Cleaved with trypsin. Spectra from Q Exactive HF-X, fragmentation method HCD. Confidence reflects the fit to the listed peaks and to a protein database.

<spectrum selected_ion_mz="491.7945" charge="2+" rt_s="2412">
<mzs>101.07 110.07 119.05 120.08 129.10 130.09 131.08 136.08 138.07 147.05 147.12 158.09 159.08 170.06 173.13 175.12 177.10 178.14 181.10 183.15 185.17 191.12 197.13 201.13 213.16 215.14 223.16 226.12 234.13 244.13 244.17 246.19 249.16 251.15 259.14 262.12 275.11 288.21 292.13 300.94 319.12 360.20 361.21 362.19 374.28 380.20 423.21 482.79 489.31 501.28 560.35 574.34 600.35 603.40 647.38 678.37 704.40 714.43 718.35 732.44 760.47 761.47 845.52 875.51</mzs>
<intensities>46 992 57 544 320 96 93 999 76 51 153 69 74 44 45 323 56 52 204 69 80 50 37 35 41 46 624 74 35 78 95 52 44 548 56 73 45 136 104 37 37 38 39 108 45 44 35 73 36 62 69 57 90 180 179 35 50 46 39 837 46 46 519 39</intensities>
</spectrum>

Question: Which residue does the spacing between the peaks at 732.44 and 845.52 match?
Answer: That is a gap of 113.08, so it matches leucine or isoleucine (L/I) (residue mass 113.08).

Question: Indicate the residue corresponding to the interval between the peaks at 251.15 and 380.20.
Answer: The step is 129.05; glutamate (E) has residue mass 129.04 and matches it.

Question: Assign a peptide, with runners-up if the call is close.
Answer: HLEITLTR
How sure: 0.95

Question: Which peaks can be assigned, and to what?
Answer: {"175.12": "y1", "603.40": "y5", "732.44": "y6", "845.52": "y7", "251.15": "b2", "380.20": "b3", "158.09": "y1-NH3", "259.14": "y2-NH3", "362.19": "b3-H2O", "223.16": "a2", "482.79": "parent-H2O++", "197.13": "internal IT-H2O", "215.14": "internal IT", "110.07": "immonium H"}

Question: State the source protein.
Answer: Chaperone protein DnaK (dnaK, A0A1D2KP24, Brochothrix thermosphacta), residues 265 to 272.